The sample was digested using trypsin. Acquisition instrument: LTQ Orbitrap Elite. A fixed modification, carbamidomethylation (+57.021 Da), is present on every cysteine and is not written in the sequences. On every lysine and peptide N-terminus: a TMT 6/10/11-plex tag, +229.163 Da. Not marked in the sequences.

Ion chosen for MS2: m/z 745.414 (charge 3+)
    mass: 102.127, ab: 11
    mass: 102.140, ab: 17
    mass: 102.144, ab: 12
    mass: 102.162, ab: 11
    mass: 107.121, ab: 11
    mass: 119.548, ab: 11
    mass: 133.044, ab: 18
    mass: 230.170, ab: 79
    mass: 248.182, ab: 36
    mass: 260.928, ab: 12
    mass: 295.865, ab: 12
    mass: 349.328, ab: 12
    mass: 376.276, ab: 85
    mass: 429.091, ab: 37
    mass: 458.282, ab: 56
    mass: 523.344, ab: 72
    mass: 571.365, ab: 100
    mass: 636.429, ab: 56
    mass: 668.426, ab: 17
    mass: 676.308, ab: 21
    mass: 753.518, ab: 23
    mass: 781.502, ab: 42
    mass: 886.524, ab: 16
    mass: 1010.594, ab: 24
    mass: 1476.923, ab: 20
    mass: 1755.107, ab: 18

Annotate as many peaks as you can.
{"y1": 376.276, "y2": 523.344, "y3": 636.429, "b2": 458.282, "b3": 571.365, "b5": 781.502, "C(cam) immonium": 133.044, "intact tag": 230.170}

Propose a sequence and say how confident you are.
LDLPINDCSNNLLFK
Conf.: confident, 99%

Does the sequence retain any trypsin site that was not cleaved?
There are none.

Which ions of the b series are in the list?
b2, b3 and b5.

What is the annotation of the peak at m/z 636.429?
m/z 636.429 = y3; the last 3 residues (LFK), charge 1+.

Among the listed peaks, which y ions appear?
y1, y2 and y3.